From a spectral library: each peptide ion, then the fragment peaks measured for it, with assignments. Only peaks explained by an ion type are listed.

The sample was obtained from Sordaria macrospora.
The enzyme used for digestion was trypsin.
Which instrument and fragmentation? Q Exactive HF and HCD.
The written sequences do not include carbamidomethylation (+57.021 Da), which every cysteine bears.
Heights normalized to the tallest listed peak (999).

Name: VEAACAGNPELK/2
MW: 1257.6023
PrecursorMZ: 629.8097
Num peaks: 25
102.055 99 imm. E
115.087 30 int(AA-CO)
129.103 124 y1-H2O
130.086 35 y1-NH3
133.043 153 imm. C(cam)
143.082 43 int(AA)
147.113 109 y1
199.109 35 int(PE-CO)
201.124 834 a2
204.080 28 int(AC-CO)
212.103 109 int(NP)
227.103 141 int(PE)
229.119 999 b2
232.075 115 int(AC)
260.197 229 y2
300.155 418 b3
303.111 37 int(AAC)
340.186 153 int(PEL)
486.292 648 y4
600.335 45 y5
657.357 312 y6
728.400 341 y7
871.402 40 y8-NH3
888.426 322 y8
959.456 189 y9
Confidence: confident

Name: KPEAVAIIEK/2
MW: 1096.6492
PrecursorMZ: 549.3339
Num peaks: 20
84.082 999 imm. K-NH3
86.097 352 imm. L/I
102.055 36 imm. E
129.103 382 y1-H2O
130.087 91 y1-NH3
147.113 324 y1
199.107 49 int(PE-CO)
227.104 78 int(PE)
258.145 212 y2-H2O
276.155 170 y2
298.140 60 int(PEA)
337.185 58 b3-H2O
389.240 81 y3
397.207 68 int(PEAV)
468.245 86 int(PEAVA)
596.344 60 b6
709.422 90 b7
743.461 74 y7
822.502 63 b8
969.549 174 y9
Confidence: confident